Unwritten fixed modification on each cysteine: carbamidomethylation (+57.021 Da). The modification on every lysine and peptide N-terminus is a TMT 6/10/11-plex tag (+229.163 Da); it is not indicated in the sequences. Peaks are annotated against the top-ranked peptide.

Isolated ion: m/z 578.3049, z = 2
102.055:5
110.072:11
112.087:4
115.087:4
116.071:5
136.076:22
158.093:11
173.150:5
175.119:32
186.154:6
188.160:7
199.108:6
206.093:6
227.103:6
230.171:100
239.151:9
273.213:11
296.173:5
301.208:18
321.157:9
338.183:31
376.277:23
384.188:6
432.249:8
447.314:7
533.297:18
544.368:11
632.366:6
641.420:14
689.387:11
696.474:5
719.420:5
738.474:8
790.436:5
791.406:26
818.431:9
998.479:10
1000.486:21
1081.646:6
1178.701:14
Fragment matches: Imm-E at 102.055, Imm-R-NH3 at 112.087, Imm-Y at 136.076, y_1-NH3+ at 158.093, y_1+ at 175.119, whole tag at 230.171, a_1+ at 273.213, b_1+ at 301.208, y_2-NH3+ at 321.157, y_2+ at 338.183, b_2+ at 432.249, b_3+ at 533.297, b_4+ at 632.366, b_5+ at 689.387, a_6+ at 790.436, b_6+ at 818.431
Matches:
1. AMTVGEYR (firm)
Modifications: only the fixed ones; Theoretical neutral mass: 1154.5957 Da; Matched intensity: 57%; Bonds covered: 7 of 7; Neutral mass: 1154.595 Da; Stretches of unproven order: none

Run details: The sample derives from Homo sapiens. The sample: strain: iPSC line with NKX2-1 GFP and SFTPC tdTomato reporters; material: iPSC-derived alveolar epithelial type 2 cells; genotype: doxycycline-inducible KRAS G12D in AAVS1; extract: whole proteome; tmt mix: doxycycline vs vehicle. Proteolysis was carried out with trypsin. The data come from Q Exactive HF-X. Charge deconvolution was applied to those fragments whose charge was readable.